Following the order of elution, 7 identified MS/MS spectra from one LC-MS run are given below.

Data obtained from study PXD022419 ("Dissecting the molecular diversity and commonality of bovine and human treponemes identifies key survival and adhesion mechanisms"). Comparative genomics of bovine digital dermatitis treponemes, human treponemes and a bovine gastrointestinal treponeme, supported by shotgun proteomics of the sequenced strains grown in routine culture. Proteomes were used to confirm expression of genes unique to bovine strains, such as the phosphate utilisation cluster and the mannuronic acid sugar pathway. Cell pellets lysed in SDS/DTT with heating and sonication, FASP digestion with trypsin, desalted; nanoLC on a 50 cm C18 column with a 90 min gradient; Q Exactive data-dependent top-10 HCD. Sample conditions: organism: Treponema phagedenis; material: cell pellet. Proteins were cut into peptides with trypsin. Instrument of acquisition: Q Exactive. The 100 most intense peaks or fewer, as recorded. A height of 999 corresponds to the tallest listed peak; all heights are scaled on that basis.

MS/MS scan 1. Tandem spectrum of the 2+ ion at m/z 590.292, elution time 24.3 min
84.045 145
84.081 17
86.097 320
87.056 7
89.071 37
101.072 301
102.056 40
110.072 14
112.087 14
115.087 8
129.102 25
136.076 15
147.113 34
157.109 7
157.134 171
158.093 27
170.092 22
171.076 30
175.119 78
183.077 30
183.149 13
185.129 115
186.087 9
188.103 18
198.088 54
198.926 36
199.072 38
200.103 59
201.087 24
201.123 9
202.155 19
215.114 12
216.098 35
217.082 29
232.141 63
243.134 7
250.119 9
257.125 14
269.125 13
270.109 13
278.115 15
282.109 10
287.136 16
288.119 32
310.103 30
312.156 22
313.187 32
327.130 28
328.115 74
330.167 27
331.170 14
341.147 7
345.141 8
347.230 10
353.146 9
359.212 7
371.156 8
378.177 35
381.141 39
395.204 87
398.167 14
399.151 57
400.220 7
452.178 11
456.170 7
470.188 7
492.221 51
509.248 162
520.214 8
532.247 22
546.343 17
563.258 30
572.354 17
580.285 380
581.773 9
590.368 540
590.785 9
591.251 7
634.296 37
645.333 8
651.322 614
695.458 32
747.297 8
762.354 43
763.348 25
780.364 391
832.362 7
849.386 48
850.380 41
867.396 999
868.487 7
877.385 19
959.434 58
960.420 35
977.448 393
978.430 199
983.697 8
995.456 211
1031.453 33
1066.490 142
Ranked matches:
1. LAQSEAANYGR (99%)
Fragment ions: 84.045 [imm(E-H2O)], 86.097 [imm(L/I)], 87.056 [imm(N)], 101.072 [imm(Q)], 102.056 [imm(E)], 112.087 [imm(R-NH3)], 136.076 [imm(Y)], 157.109 [y1-H2O], 157.134 [a2], 158.093 [y1-NH3], 175.119 [y1], 183.077 [internal-EA-H2O], 185.129 [b2], 186.087 [internal-AN], 188.103 [internal-QS-CO], 198.088 [internal-QS-H2O], 199.072 [internal-SE-H2O], 200.103 [internal-AQ], 201.087 [internal-EA], 215.114 [y2-NH3], 216.098 [internal-QS], 217.082 [internal-SE], 232.141 [y2], 250.119 [internal-NY-CO], 257.125 [internal-AAN], 269.125 [internal-AQS-H2O], 270.109 [internal-SEA-H2O], 278.115 [internal-NY], 287.136 [internal-AQS], 288.119 [internal-SEA], 313.187 [b3], 327.130 [internal-QSE-H2O], 345.141 [internal-QSE], 378.177 [y3-NH3], 395.204 [y3], 400.220 [b4], 492.221 [y4-NH3], 509.248 [y4], 563.258 [y5-NH3], 580.285 [y5], 634.296 [y6-NH3], 651.322 [y6], 762.354 [y7-H2O], 780.364 [y7], 849.386 [y8-H2O], 867.396 [y8], 977.448 [y9-H2O], 978.430 [y9-NH3], 995.456 [y9], 1066.490 [y10]

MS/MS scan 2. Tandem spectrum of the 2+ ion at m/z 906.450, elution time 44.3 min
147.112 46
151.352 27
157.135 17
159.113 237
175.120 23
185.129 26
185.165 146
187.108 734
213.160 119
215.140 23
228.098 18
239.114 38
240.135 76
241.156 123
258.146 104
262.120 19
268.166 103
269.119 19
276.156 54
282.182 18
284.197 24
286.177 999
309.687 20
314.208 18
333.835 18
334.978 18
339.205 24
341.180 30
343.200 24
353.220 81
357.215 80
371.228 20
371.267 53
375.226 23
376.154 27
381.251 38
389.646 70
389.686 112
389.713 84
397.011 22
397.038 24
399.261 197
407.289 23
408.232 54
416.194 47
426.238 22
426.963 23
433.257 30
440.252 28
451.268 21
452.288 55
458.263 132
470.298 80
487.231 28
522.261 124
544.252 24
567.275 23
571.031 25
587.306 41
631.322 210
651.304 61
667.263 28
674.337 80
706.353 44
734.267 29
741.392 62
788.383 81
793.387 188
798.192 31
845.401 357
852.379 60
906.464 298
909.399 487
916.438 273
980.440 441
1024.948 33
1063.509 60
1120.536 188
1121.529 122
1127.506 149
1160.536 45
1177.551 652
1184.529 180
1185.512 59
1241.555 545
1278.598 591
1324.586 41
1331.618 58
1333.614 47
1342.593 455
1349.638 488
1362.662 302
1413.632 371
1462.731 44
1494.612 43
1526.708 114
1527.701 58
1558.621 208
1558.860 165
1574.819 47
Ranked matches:
1. SVVIATGGFAGNSEM[+15.9949]VEK (99%)
Fragment ions: 147.112 [y1], 157.135 [internal-IA-CO], 159.113 [a2], 185.129 [internal-IA], 185.165 [internal-VI-CO], 187.108 [b2], 213.160 [internal-VI], 258.146 [y2-H2O], 262.120 [internal-GGF], 268.166 [b3-H2O], 276.156 [y2], 284.197 [internal-VIA], 286.177 [b3], 343.200 [internal-IATG], 357.215 [y3-H2O], 371.267 [a4], 375.226 [y3], 376.154 [internal-EM[+15.9949]V], 381.251 [b4-H2O], 399.261 [b4], 452.288 [b5-H2O], 458.263 [y4-CH4SO], 470.298 [b5], 522.261 [y4], 587.306 [y5-CH4SO], 651.304 [y5], 674.337 [y6-CH4SO], 788.383 [y7-CH4SO], 845.401 [y8-CH4SO], 852.379 [y7], 909.399 [y8], 916.438 [y9-CH4SO], 980.440 [y9], 1063.509 [y10-CH4SO], 1120.536 [y11-CH4SO], 1127.506 [y10], 1177.551 [y12-CH4SO], 1184.529 [y11], 1241.555 [y12], 1278.598 [y13-CH4SO], 1324.586 [y13-H2O], 1342.593 [y13], 1349.638 [y14-CH4SO], 1413.632 [y14], 1526.708 [y15], 1527.701 [y15 M+1]

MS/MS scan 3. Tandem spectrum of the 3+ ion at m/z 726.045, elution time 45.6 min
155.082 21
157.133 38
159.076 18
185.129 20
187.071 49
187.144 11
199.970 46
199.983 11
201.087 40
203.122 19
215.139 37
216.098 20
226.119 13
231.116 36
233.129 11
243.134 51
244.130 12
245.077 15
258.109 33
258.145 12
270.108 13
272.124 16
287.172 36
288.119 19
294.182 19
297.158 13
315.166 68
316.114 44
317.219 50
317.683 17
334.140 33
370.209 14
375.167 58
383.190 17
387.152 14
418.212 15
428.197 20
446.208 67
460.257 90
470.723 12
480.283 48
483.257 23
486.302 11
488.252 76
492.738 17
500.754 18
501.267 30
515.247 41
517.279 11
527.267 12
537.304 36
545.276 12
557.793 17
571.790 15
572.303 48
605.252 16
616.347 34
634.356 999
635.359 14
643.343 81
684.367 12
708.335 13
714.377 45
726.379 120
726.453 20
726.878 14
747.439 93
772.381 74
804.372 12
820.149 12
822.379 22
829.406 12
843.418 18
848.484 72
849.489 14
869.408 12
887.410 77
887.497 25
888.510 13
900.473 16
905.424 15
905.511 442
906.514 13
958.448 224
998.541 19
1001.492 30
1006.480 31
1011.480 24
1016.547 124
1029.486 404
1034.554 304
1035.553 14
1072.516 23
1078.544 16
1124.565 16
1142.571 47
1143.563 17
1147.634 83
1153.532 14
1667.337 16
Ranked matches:
1. KDKEAAEDAALEGTLPGYGLK (99%)
Fragment ions: 155.082 [internal-PG], 157.133 [internal-AL-CO], 159.076 [internal-GT], 185.129 [internal-AL], 187.071 [internal-DA], 187.144 [internal-TL-CO], 201.087 [internal-EA], 215.139 [internal-TL], 226.119 [b2-H2O], 243.134 [internal-LE], 244.130 [b2], 245.077 [internal-ED], 258.109 [internal-DAA], 258.145 [internal-KE], 270.108 [internal-EGT-H2O], 272.124 [internal-EAA], 288.119 [internal-EGT], 316.114 [internal-AED], 317.219 [y3], 317.683 [y6^2], 375.167 [internal-PGYG], 387.152 [internal-AAED], 470.723 [b9-H2O^2], 480.283 [y4], 483.257 [b4-H2O], 488.252 [internal-PGYGL], 501.267 [b4], 515.247 [b10^2], 537.304 [y5], 571.790 [b11^2], 572.303 [b5], 634.356 [y6], 635.359 [y6 M+1], 643.343 [b6], 747.439 [y7], 772.381 [b7], 848.484 [y8], 849.489 [y8 M+1], 869.408 [b8-H2O], 887.410 [b8], 887.497 [y9-H2O], 905.511 [y9], 906.514 [y9 M+1], 958.448 [b9], 1001.492 [a10], 1011.480 [b10-H2O], 1016.547 [y10-H2O], 1029.486 [b10], 1034.554 [y10], 1035.553 [y10 M+1], 1124.565 [b11-H2O], 1142.571 [b11], 1147.634 [y11]

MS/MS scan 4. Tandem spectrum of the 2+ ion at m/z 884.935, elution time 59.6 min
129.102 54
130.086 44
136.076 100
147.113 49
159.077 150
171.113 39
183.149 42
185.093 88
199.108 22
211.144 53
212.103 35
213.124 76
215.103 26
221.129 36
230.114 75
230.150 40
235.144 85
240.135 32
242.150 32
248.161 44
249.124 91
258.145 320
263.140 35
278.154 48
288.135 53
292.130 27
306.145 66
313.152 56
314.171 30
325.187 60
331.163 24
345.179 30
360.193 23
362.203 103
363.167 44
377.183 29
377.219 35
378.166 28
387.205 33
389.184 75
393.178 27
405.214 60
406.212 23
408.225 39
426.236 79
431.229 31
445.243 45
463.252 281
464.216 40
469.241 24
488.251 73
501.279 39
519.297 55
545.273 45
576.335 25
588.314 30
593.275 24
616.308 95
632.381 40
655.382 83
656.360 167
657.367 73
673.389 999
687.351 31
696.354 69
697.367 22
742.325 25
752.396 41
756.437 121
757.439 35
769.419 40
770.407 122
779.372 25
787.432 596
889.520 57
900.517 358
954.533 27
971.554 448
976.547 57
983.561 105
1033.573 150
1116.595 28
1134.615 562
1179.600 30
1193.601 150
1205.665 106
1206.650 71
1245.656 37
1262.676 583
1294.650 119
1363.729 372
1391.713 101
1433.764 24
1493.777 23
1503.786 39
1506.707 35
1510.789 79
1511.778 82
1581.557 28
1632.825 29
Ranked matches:
1. VYDPTC[+57.0215]GSGSLLLQMK (90%)
Fragment ions: 129.102 [y1-H2O], 130.086 [y1-NH3], 136.076 [imm(Y)], 147.113 [y1], 235.144 [a2], 263.140 [b2], 278.154 [y2], 378.166 [b3], 389.184 [y3-NH3], 519.297 [y4], 632.381 [y5], 687.351 [y13-H2O^2], 696.354 [y13^2], 889.520 [y8], 976.547 [y9], 1033.573 [y10], 1193.601 [y11], 1294.650 [y12], 1391.713 [y13]
Probably mixed in: TGVFTGAYAINPLTNTK (2+), giving 159.077 [b2], 248.161 [y2], 258.145 [b3], 362.203 [y3], 405.214 [b4], 463.252 [y4], 576.335 [y5], 673.389 [y6], 787.432 [y7], 900.517 [y8], 971.554 [y9], 1134.615 [y10], 1262.676 [y12], 1363.729 [y13], 1510.789 [y14]

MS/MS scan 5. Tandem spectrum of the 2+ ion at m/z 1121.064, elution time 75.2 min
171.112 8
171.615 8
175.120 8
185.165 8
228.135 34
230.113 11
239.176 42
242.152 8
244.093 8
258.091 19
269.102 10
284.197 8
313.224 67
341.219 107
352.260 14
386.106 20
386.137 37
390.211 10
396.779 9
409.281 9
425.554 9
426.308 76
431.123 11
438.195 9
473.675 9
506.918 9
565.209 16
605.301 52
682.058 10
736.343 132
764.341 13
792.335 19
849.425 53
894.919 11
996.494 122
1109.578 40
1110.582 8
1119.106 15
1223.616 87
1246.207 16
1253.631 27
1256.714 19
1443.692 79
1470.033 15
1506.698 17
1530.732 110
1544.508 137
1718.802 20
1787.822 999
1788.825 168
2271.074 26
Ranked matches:
1. LGIGIPC[+57.0215]SGYNIFIMGASGTGR (90%)
Fragment ions: 171.112 [b2], 175.120 [y1], 228.135 [internal-NI], 258.091 [internal-PC[+57.0215]], 284.197 [b3], 313.224 [a4], 341.219 [b4], 390.211 [y4], 565.209 [internal-PC[+57.0215]SGY], 605.301 [y7], 736.343 [y8], 849.425 [y9], 996.494 [y10], 1109.578 [y11], 1110.582 [y11 M+1], 1223.616 [y12], 1530.732 [y15], 1787.822 [y17], 1788.825 [y17 M+1]

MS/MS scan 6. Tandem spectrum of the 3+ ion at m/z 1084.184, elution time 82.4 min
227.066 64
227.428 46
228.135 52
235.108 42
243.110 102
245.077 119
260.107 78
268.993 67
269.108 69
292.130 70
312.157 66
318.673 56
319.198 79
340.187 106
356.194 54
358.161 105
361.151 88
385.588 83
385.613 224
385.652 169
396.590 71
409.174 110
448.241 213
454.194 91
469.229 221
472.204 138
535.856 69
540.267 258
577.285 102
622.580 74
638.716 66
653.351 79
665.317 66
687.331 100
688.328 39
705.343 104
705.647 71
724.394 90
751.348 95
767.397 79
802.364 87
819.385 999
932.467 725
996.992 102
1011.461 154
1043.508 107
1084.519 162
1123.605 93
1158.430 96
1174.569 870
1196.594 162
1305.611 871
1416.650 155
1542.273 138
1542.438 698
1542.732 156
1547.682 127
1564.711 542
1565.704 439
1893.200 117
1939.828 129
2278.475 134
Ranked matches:
1. EDLNPIEEALAYQSIMQMNQINQEETAK (90%)
Fragment ions: 227.066 [b2-H2O], 228.135 [internal-LN], 235.108 [internal-AY], 243.110 [internal-NQ], 245.077 [b2], 260.107 [internal-MQ], 292.130 [internal-YQ], 319.198 [y3], 340.187 [internal-PIE], 356.194 [internal-NQI], 358.161 [b3], 448.241 [y4], 454.194 [b4-H2O], 469.229 [internal-PIEE], 472.204 [b4], 540.267 [internal-PIEEA], 577.285 [y5], 653.351 [internal-PIEEAL], 665.317 [b6-NH3], 687.331 [y6-H2O], 688.328 [y6-H2O M+1], 705.343 [y6], 802.364 [y7-NH3], 819.385 [y7], 932.467 [y8], 1011.461 [b9], 1043.508 [y9-NH3], 1174.569 [y10], 1305.611 [y11], 1416.650 [y12-NH3], 1547.682 [y13-NH3], 1564.711 [y13], 1565.704 [y13 M+1]

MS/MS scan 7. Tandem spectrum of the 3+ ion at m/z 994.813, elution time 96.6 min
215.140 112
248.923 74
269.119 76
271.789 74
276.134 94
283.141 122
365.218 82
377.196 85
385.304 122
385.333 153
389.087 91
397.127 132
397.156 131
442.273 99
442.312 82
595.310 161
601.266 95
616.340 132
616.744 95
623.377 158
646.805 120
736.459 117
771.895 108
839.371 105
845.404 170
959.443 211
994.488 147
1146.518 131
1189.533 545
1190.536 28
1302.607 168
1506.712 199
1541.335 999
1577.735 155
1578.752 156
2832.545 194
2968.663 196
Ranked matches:
1. VNSVGAGDSMVAGFIAGFLETNSYTEAFK (90%)
Fragment ions: 276.134 [internal-AGF], 283.141 [b3-H2O], 365.218 [y3], 595.310 [y5], 845.404 [y7], 959.443 [y8], 1189.533 [y10], 1190.536 [y10 M+1], 1302.607 [y11], 1506.712 [y13], 1577.735 [y14]